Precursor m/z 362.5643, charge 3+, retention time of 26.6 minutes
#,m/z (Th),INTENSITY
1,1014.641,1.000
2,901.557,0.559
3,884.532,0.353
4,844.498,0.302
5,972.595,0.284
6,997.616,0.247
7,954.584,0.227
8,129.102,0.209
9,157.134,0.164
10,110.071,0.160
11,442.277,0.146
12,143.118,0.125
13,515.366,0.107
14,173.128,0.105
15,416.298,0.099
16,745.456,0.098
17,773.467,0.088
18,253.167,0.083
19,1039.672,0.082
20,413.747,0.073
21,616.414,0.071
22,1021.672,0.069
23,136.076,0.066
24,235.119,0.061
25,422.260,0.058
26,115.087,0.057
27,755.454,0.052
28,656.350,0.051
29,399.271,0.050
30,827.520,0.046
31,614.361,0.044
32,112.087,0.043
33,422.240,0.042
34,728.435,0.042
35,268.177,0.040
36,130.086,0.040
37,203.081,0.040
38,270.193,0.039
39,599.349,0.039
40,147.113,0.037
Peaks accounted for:
y(3) +RKL: 416.298
y(4) +V: 515.366
y(5) +T: 616.414
y(6) +E: 745.456
y(7) +R: 901.557
y(8) +L: 1014.641
b(7)++: 413.747
b(8) +K: 954.584
y(3)-NH3: 399.271
y(6)-NH3: 728.435
y(7)-NH3: 884.532
y(7)-H2O++: 442.277
y(8)-NH3: 997.616
a(2): 157.134
internal LR: 270.193
immonium R-NH3: 112.087
Sequences that fit:
  ALRETVRKL [confident, 99%]
Modifications: none
Calculated monoisotopic mass: 1084.6717 Da
Error: -0.6 ppm
Matched intensity: 60%
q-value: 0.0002
Protein: Lysine-specific demethylase 5B (KDM5B, Q9UGL1)
Residues: 664-672
Precursor neutral mass: 1084.671 Da
Order not fixed by the main ion series: none

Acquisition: The sample material stems from Homo sapiens. Proteogenomic study of the MHC class I immunopeptidome of primary non-small cell lung cancer tumors, using sample-specific RNA-seq databases to identify MHC I-associated peptides and classify them as mutated or unmutated tumor antigens. All runs are tumor samples from individual patients, some injected twice, with no treatment or control groups. Conditions of this sample: material: lung tumor tissue; clinical group: non-small cell lung carcinoma; extract: MHC class I immunoprecipitation (W6/32), eluted peptides. No protease digestion was performed before the peptides were measured. The instrument was orbitrap.